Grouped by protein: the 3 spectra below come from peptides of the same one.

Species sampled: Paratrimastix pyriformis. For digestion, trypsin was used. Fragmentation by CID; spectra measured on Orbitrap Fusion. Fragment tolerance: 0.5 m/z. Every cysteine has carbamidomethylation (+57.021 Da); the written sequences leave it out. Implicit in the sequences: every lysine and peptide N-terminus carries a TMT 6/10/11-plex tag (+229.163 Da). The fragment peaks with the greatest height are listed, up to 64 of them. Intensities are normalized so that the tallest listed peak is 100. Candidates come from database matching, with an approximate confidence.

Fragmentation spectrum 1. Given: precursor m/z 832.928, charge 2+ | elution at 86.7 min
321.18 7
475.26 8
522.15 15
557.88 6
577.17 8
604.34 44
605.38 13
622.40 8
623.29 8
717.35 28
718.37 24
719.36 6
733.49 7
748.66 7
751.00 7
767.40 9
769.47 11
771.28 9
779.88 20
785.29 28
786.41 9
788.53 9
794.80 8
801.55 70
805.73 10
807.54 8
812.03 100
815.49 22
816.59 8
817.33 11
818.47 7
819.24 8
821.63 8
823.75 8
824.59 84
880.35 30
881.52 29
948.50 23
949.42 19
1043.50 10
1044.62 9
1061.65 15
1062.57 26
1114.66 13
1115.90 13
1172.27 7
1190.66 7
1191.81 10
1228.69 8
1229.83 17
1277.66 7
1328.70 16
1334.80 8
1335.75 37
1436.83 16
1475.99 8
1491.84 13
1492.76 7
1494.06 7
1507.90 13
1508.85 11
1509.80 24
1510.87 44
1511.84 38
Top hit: TGSEIYYANVYR
Est. probability: 99%
Peak labels: {"622.40": "y5", "785.29": "y6", "948.50": "y7", "1061.65": "y8", "1190.66": "y9", "1277.66": "y10", "1334.80": "y11", "475.26": "b3", "604.34": "b4", "717.35": "b5", "880.35": "b6", "1043.50": "b7", "1114.66": "b8", "1228.69": "b9", "321.18": "y2-NH3", "605.38": "b4 M+1", "786.41": "y6 M+1"}

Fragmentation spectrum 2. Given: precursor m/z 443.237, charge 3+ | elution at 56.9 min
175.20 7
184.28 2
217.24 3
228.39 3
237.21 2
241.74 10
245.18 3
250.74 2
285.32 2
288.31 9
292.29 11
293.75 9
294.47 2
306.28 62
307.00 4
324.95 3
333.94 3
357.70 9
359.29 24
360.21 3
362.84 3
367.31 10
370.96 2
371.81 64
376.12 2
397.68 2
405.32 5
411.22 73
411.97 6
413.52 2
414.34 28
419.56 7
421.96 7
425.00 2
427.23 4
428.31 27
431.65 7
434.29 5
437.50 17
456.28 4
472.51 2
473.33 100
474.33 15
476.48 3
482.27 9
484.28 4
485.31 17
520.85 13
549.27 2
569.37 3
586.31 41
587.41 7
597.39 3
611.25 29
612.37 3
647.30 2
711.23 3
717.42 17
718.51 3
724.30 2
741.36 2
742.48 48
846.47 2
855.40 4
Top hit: HDEMINAIR
Est. probability: 99%
Peak labels: {"175.20": "y1", "288.31": "y2", "359.29": "y3", "473.33": "y4", "237.21": "y4++", "586.31": "y5", "293.75": "y5++", "717.42": "y6", "846.47": "y7", "367.31": "b1", "482.27": "b2", "241.74": "b2++", "611.25": "b3", "306.28": "b3++", "742.48": "b4", "371.81": "b4++", "855.40": "b5", "428.31": "b5++", "485.31": "b6++", "520.85": "b7++", "456.28": "y4-NH3", "437.50": "precursor-H2O+++", "360.21": "y3 M+1", "474.33": "y4 M+1", "587.41": "y5 M+1", "612.37": "b3 M+1", "718.51": "y6 M+1"}

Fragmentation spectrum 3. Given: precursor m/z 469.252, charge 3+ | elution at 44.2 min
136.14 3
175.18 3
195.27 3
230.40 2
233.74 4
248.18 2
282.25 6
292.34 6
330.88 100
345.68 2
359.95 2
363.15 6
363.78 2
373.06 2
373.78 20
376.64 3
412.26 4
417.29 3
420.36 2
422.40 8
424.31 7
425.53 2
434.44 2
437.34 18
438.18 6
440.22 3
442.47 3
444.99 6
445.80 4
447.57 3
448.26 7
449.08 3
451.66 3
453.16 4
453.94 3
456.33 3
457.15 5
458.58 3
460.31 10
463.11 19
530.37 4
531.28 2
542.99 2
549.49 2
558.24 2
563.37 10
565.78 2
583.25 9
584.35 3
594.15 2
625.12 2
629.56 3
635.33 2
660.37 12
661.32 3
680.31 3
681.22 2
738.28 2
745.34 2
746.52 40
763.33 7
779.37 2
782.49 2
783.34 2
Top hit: TDHYPPPPPR
Est. probability: 98%
Peak labels: {"175.18": "y1", "563.37": "y5", "282.25": "y5++", "660.37": "y6", "330.88": "y6++", "412.26": "y7++", "583.25": "b3", "746.52": "b4", "373.78": "b4++", "422.40": "b5++", "136.14": "Imm-Y", "584.35": "b3 M+1", "661.32": "y6 M+1"}

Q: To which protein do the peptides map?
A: RRM domain-containing protein (PAPYR_5114, A0ABQ8UIK3).

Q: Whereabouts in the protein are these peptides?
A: TGSEIYYANVYR (312-323), HDEMINAIR (338-346), TDHYPPPPPR (507-516).

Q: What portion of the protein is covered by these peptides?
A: Residue count: 31 covered of 744 total (4%).